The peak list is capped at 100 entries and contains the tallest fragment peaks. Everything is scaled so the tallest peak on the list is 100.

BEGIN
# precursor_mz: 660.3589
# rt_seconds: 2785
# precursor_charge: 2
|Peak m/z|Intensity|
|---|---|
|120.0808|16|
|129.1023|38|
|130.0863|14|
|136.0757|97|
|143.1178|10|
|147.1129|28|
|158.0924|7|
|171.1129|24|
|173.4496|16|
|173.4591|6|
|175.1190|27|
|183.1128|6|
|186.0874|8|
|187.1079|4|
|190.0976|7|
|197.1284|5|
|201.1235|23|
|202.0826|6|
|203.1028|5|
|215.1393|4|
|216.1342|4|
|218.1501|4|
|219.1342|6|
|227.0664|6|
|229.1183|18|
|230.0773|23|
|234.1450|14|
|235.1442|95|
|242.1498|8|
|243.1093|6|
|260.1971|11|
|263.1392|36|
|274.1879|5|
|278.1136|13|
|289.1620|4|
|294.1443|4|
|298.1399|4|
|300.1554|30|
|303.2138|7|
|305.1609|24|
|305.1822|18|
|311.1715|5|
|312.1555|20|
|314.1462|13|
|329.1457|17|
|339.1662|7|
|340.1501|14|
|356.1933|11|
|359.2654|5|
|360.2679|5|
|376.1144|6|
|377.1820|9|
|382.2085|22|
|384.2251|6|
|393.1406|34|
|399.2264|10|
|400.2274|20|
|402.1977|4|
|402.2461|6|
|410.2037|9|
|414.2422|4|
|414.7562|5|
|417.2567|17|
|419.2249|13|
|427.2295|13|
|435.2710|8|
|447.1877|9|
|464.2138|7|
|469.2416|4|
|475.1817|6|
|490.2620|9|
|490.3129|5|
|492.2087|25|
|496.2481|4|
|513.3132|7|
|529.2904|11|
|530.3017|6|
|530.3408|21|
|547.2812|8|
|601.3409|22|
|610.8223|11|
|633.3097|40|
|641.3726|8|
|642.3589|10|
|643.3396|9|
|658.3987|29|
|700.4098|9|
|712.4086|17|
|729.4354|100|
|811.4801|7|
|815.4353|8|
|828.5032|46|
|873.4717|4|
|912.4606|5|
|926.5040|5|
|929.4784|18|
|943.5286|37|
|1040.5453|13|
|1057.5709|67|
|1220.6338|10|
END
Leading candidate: VYNDVAQLNRK
Certainty: confident, 99%
Also possible: none close
Modified residues: none; Elemental formula: C57H94N18O18; Calculated mass: 1318.6993 Da; Intensity explained: 61%; Species: Fusobacterium nucleatum; Order taken from the database: none
Fragment annotation: 129.1023 y1-H2O, 130.0863 y1-NH3, 136.0757 imm Y, 143.1178 internal-VA-CO, 147.1129 y1, 171.1129 internal-VA, 202.0826 internal-ND-CO, 230.0773 internal-ND, 235.1442 a2, 242.1498 internal-QL, 263.1392 b2, 278.1136 internal-YN, 303.2138 y2, 329.1457 internal-NDV, 356.1933 internal-QLN, 377.1820 b3, 393.1406 internal-YND, 400.2274 y3-NH3, 414.7562 y7++, 417.2567 y3, 427.2295 internal-AQLN, 464.2138 a4, 475.1817 b4-NH3, 492.2087 b4, 513.3132 y4-NH3, 529.2904 y9++, 530.3408 y4, 610.8223 y10++, 641.3726 y5-NH3, 658.3987 y5, 712.4086 y6-NH3, 729.4354 y6, 811.4801 y7-NH3, 828.5032 y7, 926.5040 y8-NH3, 943.5286 y8, 1040.5453 y9-NH3, 1057.5709 y9, 1220.6338 y10

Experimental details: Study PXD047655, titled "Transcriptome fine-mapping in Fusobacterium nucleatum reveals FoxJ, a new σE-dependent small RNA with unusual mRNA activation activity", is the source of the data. The sample under study is from Fusobacterium nucleatum subsp. nucleatum ATCC 23726. Conditions of this sample: strain: ATCC 23726; material: cells; genome: NZ_CP028109.1. Digestion enzyme: trypsin. The instrument was Orbitrap Fusion, and the fragmentation method was HCD.